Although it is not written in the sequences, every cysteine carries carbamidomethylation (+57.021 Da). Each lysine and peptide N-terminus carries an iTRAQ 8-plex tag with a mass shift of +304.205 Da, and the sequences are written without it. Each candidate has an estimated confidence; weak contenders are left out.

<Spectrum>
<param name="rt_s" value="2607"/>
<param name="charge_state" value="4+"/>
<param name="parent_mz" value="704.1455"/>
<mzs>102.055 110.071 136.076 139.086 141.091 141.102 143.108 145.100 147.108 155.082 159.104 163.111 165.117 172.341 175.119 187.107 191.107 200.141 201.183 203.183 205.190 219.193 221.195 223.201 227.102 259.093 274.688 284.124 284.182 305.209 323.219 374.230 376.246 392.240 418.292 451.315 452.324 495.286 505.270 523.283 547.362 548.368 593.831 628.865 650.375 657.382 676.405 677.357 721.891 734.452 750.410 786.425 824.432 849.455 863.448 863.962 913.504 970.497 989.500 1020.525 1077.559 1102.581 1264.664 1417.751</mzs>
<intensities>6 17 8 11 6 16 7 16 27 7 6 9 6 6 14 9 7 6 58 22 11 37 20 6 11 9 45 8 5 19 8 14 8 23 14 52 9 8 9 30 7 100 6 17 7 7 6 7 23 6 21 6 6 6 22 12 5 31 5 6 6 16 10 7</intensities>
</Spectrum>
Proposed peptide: SMPGFKGEGPEVDVNLPK
Est. probability: 0.99
PTMs: only the fixed ones
Theoretical neutral mass: 2812.5561 Da
Error: -1.1 ppm
Backbone bonds with an ion: 12 of 17
Measured neutral mass: 2812.553 Da
Assignments: 451.32 [y1], 548.37 [y2], 274.69 [y2²⁺], 392.24 [b1], 523.28 [b2], 677.36 [b4], 824.43 [b5], 628.87 [b6²⁺], 657.38 [b7²⁺], 721.89 [b8²⁺], 750.41 [b9²⁺], 863.45 [b11²⁺], 970.50 [b13²⁺], 505.27 [b2-H2O], 495.29 [a2], 155.08 [internal PG], 227.10 [internal PE], 284.12 [internal EGP], 102.06 [E immonium], 305.21 [cleaved tag]

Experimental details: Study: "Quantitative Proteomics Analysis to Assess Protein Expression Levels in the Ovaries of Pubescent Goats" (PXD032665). Sample species: Capra hircus. Recorded for this sample: strain: Anhui white goat; material: ovary; itraq mix: prepubertal and pubertal ovaries. The peptides result from digestion with trypsin. Data were collected on Q Exactive HF.